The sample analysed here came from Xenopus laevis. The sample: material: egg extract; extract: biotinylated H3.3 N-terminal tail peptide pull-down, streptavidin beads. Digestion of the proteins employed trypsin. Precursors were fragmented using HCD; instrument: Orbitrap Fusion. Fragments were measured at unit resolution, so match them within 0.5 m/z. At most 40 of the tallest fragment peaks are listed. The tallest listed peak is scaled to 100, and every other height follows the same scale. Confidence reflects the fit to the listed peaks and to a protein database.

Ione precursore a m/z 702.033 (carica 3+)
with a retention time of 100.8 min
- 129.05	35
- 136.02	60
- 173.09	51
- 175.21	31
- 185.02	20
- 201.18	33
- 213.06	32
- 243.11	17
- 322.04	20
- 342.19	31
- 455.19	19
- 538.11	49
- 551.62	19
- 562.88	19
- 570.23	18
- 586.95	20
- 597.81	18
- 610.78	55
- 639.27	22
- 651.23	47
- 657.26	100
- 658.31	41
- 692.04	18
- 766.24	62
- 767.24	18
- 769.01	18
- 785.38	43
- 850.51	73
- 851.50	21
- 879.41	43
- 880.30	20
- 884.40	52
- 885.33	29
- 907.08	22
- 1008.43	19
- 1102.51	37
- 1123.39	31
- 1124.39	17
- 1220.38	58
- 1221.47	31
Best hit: KLDVSIEVPDELDLSEFR
Chance of being right: 0.99
Elemental formula: C93H150N22O33
Monoisotopic mass: 2103.0736 Da
Explained intensity: 47%
Annotated peaks:
  175.21 y1 +R
  322.04 y2 +F
  538.11 y4 +SE
  651.23 y5 +L
  766.24 y6 +D
  879.41 y7 +L
  1008.43 y8 +E
  1123.39 y9 +D
  1220.38 y10 +P
  610.78 y10++
  785.38 b7
  884.40 b8 +V
  639.27 b6-NH3
  767.24 y6 isotope
  880.30 y7 isotope
  885.33 b8 isotope
  1124.39 y9 isotope
  1221.47 y10 isotope